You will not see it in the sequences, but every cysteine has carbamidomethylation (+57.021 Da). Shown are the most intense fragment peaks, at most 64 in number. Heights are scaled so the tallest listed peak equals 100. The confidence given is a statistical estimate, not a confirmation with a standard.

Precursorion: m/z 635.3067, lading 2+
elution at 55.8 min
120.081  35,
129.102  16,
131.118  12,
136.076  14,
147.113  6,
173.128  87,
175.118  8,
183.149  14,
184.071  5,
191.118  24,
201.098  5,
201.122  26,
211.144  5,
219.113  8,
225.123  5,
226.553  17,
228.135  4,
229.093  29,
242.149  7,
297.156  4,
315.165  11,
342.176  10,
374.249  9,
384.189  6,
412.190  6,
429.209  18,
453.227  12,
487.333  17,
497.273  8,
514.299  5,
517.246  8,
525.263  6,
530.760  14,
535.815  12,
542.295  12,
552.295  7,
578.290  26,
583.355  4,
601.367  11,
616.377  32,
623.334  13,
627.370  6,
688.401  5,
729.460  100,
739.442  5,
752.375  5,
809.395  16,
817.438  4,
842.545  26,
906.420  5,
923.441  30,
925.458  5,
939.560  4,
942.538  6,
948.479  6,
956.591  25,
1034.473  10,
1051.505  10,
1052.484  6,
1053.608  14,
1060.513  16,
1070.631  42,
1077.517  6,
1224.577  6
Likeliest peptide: AFQNGQ[Deamidated]AVFMR
Confidence: 0.99
Modified residues: deamidation on Q6; Elemental formula: C56H84N16O16S; Theoretical neutral mass: 1268.5972 Da; Precursor mass error: +1.3 ppm; Intensity explained: 20%; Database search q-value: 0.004; Protein match: Carbohydrate ABC transporter substrate-binding protein, CUT1 family (Ferpe_0504, H9UAU9); Taxon: Fervidobacterium pennivorans; Residues whose order the peaks leave open: A1-F2, F9-M10
Annotated peaks: 120.081 F immonium, 923.441 y8, 191.118 a2, 809.395 y7, 623.334 y5, 453.227 y3, 1051.505 y9, 1034.473 y9-NH3, 175.118 y1, 219.113 b2, 552.295 y4, 906.420 y8-NH3, 752.375 y6

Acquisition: The sample comes from Fervidobacterium pennivorans DSM 9078. Sample details: strain: DSM 9078; genome: CP003260. For digestion, trypsin was used. Data were collected on Orbitrap Exploris 480.